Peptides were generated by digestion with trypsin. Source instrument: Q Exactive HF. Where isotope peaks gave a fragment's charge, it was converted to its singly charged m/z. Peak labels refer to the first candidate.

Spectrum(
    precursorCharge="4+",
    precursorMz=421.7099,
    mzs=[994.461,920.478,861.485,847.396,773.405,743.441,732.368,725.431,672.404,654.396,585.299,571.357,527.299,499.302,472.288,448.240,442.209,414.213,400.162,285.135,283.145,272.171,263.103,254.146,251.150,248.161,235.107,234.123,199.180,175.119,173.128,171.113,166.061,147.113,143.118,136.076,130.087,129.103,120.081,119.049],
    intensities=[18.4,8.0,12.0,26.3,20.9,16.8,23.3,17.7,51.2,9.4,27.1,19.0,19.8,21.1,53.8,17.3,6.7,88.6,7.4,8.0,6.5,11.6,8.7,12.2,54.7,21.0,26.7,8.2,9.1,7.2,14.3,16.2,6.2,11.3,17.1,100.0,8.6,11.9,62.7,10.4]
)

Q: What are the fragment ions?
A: 147.113 y1 | 248.161 y2 | 448.240 y4 | 585.299 y5 | 732.368 y6 | 847.396 y7 | 994.461 y8 | 251.150 b2 | 414.213 b3 | 527.299 b4 | 129.103 y1-H2O | 130.087 y1-NH3 | 499.302 a4 | 235.107 FD-CO internal | 263.103 FD internal | 285.135 FH internal | 400.162 DFH internal | 120.081 F immonium | 136.076 Y immonium

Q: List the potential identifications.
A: LHYIYFDFHAETK, probability 99%